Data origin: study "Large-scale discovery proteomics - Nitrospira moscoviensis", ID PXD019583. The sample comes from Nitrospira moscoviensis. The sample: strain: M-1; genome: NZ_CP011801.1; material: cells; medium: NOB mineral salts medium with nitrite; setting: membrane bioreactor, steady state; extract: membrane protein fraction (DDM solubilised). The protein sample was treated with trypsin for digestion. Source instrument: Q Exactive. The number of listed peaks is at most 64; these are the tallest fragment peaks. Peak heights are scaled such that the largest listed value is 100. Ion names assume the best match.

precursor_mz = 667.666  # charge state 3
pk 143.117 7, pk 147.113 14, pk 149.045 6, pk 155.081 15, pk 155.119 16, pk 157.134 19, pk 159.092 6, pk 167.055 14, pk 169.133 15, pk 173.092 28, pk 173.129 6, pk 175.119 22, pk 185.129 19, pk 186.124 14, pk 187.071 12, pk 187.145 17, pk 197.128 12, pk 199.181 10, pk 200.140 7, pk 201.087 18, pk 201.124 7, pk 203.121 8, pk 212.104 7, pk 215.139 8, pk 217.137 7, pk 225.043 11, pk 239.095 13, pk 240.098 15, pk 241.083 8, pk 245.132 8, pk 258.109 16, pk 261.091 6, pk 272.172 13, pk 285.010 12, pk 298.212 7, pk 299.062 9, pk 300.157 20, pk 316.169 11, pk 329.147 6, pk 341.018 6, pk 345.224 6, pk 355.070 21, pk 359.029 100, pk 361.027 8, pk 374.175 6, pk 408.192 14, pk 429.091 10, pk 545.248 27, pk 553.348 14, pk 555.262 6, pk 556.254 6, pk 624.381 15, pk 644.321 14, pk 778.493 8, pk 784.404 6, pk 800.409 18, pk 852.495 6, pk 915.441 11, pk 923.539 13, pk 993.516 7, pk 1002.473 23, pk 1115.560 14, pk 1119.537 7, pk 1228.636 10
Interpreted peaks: 147.113 -> y1 +K, 408.192 -> y3 +C[Carbamidomethyl]T, 545.248 -> y4 +H, 644.321 -> y5 +V, 800.409 -> y7 +GV, 915.441 -> y8 +D, 1002.473 -> y9 +S, 1115.560 -> y10 +L, 1228.636 -> y11 +L, 201.087 -> b2 +AE, 329.147 -> b3 +Q, 173.092 -> a2, 298.212 -> LAL internal, 316.169 -> MLA internal, 374.175 -> EML internal
Sequence: AEQEMLALLSDGVVHC[Carbamidomethyl]TK (confidence 99%)
Theoretical neutral mass: 1999.9707 Da; Backbone bonds with an ion: 11 of 17; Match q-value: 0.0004; Protein: Bacterioferritin (bfrB, A0A0K2G8K8); Location: 93-110; Taxon: Nitrospira moscoviensis; Observed mass: 1999.976 Da; Order not shown by the fragments: A1-E2, E4-A7, G12-V13, C16-T17